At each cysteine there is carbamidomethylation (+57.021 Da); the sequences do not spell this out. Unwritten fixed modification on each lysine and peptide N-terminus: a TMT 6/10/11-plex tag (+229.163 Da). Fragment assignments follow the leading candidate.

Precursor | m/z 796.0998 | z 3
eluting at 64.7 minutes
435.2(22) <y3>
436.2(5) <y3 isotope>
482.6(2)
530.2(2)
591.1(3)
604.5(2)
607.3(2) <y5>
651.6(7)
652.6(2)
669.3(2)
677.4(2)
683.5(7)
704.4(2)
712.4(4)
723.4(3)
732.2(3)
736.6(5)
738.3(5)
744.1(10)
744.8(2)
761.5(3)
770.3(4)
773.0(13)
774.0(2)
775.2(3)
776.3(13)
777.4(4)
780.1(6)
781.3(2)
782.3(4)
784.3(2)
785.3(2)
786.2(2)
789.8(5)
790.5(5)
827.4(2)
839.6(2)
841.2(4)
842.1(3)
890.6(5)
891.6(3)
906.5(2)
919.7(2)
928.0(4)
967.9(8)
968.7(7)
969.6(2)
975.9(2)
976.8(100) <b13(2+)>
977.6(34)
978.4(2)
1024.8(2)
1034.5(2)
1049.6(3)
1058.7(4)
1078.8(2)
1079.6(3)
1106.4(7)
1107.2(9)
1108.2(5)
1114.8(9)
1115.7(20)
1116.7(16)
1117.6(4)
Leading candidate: AFRGEQYVLEKGDYPR (near certain)
Chemical formula: C103[13C]8H170N26[15N]2O30 | Theoretical neutral mass: 2385.2847 Da | Precursor error: -3.0 ppm | Cleavages seen: 2 of 15 | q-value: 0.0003 | Neutral mass: 2385.278 Da | Order taken from the database: A1-K11, G12-D13, Y14-R16

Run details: Species in the dataset: Homo sapiens and Bos taurus. Recorded for this sample: material: eye lens; extract: tryptic peptides, high-pH reversed-phase fraction; fraction: 4. Digestion of the proteins employed trypsin. MS/MS on Orbitrap Fusion Lumos, fragmentation by CID. Fragment masses are of low resolution, good to about 0.5 m/z.